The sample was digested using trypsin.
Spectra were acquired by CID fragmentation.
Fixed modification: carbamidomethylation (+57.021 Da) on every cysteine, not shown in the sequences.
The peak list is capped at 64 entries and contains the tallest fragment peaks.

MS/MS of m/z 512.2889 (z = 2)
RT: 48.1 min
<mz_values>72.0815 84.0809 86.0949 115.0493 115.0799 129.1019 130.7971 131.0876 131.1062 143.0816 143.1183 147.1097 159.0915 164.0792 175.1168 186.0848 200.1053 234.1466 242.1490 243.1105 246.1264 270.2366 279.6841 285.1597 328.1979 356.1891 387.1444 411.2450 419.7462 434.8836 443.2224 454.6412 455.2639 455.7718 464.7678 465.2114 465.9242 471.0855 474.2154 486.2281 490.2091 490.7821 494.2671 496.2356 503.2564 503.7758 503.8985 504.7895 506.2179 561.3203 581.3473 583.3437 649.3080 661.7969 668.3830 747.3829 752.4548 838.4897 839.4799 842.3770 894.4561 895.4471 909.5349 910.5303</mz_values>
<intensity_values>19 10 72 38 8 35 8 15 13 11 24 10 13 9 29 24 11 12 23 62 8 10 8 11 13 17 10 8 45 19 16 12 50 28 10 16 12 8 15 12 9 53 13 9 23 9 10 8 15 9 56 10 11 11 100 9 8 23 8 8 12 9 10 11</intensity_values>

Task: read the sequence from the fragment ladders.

The precursor is at m/z 512.2889, its charge is 2+, and its neutral mass is 1022.563 Da.

y ladder from the C-terminus, baseline water + proton = 19.018:
y1 175.1168: +156.0990 = R
y3 411.2450: +236.1282 = a gap (could be H + V, in either order)
y5 581.3473: +170.1023 = a gap (could be A + V, or G + L/I, in either order)
y6 668.3830: +87.0357 = S
y8 838.4897: +170.1067 = a gap (could be A + V, or G + L/I, in either order)
y9 909.5349: +71.0452 = A
MH+ exceeds the last y ion by 114.04, corresponding to a mass that would fit N, or G + G

b ions, from the N-terminus, starting at a proton (1.007):
b? 115.0493: +114.0420 = a mass that would fit N, or G + G
b? 186.0848: +71.0355 = A
b? 243.1105: +57.0257 = G
b? 356.1891: +113.0786 = L/I
b? 443.2224: +87.0333 = S

Combined: [114.0420]AGLS[170.1023][236.1282]R. These steps give only the mass of each gap. L is written for L/I.

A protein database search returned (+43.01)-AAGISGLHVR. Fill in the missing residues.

(+43.01)-A accounts for the 114.0420 gap (calc. 114.043).
GL accounts for the 170.1023 gap (calc. 170.106).
HV accounts for the 236.1282 gap (calc. 236.127).
Peptide mass: 1022.562 Da (calculated).

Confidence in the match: probable
Fragment assignments:
V immonium 72.0815
L/I immonium 86.0949
b1 115.0493
y1 175.1168
b2 186.0848
internal AGI 242.1490
b3 243.1105
a4 328.1979
b4 356.1891
y3 411.2450
y8²⁺ 419.7462
b5 443.2224
y9²⁺ 455.2639
parent-NH3²⁺ 503.7758
y5 581.3473
y6 668.3830
y8 838.4897
y9 909.5349
y9+i 910.5303